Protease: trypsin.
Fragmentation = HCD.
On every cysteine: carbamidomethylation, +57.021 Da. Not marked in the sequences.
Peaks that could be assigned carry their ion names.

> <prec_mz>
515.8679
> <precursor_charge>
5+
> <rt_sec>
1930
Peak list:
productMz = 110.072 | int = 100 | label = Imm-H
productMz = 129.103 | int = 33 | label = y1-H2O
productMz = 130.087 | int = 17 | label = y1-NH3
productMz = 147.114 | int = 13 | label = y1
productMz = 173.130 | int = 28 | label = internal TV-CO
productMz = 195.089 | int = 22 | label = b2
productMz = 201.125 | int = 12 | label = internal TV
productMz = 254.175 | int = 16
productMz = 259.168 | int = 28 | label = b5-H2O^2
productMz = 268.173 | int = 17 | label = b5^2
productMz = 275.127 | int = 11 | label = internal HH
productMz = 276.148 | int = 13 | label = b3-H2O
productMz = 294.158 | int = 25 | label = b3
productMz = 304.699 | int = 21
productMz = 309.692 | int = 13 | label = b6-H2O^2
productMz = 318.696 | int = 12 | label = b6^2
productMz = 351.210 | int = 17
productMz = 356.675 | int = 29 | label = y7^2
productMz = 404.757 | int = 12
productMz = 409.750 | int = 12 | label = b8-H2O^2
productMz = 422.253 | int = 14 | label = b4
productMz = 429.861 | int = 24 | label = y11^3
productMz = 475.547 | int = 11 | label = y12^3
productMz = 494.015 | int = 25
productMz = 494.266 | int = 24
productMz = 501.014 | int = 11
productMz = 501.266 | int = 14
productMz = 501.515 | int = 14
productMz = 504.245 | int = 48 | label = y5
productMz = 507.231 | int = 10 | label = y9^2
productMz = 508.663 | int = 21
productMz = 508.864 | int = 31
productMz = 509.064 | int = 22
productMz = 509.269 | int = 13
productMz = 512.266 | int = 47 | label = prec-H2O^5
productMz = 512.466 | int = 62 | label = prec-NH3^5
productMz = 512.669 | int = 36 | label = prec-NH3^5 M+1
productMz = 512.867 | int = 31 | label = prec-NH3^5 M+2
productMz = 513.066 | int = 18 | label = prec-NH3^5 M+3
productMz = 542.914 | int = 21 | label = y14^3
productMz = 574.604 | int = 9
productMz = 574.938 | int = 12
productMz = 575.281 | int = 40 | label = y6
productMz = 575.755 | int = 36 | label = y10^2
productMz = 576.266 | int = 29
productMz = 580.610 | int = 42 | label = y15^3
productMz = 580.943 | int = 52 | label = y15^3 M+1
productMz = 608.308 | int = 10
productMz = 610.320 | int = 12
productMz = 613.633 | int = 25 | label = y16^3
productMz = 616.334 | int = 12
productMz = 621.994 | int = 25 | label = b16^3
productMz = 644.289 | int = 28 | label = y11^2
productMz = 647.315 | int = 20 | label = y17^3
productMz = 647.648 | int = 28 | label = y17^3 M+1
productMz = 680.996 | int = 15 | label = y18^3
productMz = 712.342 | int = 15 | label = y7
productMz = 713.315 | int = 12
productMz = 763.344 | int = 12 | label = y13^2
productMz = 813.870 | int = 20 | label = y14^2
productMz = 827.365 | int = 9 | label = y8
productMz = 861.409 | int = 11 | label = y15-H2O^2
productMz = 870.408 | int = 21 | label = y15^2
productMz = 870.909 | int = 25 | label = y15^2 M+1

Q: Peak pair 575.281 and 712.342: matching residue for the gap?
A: The step is 137.061; histidine (H) has residue mass 137.059 and matches it.

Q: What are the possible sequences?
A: HGVKLTTVLTTHHHWDHAGGNEK
Estimated probability: 0.99

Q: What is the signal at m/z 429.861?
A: Ion y11^3 is the peak at m/z 429.861: the last 11 residues (HHWDHAGGNEK), charge 3+.

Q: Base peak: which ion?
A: That peak, m/z 110.072, is Imm-H: the immonium ion of histidine.